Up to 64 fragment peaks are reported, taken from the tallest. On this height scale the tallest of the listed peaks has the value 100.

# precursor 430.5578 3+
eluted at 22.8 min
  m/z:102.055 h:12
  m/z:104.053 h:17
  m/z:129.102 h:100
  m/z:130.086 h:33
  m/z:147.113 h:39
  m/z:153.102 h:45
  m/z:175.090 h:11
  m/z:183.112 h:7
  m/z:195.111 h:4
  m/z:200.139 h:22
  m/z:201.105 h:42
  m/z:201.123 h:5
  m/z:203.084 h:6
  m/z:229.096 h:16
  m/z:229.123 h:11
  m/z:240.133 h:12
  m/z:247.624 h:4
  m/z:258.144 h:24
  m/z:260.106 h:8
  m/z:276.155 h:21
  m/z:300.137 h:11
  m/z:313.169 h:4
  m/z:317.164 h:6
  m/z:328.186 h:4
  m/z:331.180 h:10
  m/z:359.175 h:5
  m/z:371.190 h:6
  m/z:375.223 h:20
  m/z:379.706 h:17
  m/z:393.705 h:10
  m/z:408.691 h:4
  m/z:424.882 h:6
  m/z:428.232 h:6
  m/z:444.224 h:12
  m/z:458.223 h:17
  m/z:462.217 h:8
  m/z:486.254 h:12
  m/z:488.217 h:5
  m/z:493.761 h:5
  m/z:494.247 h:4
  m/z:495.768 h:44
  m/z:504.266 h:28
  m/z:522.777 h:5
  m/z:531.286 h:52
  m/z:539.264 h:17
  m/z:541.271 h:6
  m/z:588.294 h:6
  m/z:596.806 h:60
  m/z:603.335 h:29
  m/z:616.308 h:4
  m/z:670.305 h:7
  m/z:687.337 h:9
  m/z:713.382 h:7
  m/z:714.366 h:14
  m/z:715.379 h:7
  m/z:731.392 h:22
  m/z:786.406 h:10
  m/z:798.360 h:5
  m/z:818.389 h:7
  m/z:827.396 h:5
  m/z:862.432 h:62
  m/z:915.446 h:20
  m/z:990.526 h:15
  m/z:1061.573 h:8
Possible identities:
  PMAKMQVEVEK, very strong
Modified residues: none | Elemental formula: C55H96N14O17S2 | Monoisotopic mass: 1288.6519 Da | Matched intensity: 81% | Observed mass: 1288.652 Da | Order not fixed by the main ion series: none
Peak identities: y1-H2O 129.102; y7 862.432; y10(2+) 596.806; y9(2+) 531.286; y8(2+) 495.768; a2 201.105; y1 147.113; y1-NH3 130.086; y5 603.335; y4 504.266; y2-H2O 258.144; int. AK 200.139; y6 731.392; y2 276.155; y3 375.223; b8 915.446; b8(2+) 458.223; imm M 104.053; y8 990.526; y6-NH3 714.366; imm E 102.055; y4-H2O 486.254; b3 300.137; int. MA-CO 175.090; int. MAK 331.180; b7 786.406; b7(2+) 393.705; b6 687.337; int. MAKM 462.217; y9 1061.573; int. MQ 260.106; y6-NH3 13C 715.379; y6-H2O 713.382; b6-NH3 670.305; b4 428.232; int. MA 203.084; y10-NH3(2+) 588.294; precursor-NH3(3+) 424.882; int. MQV 359.175; y9-NH3(2+) 522.777; int. MQVE 488.217; int. VEV 328.186

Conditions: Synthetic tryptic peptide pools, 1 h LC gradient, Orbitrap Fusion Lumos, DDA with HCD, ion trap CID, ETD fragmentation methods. Fragmentation | HCD. Sample: chemically synthesised peptides.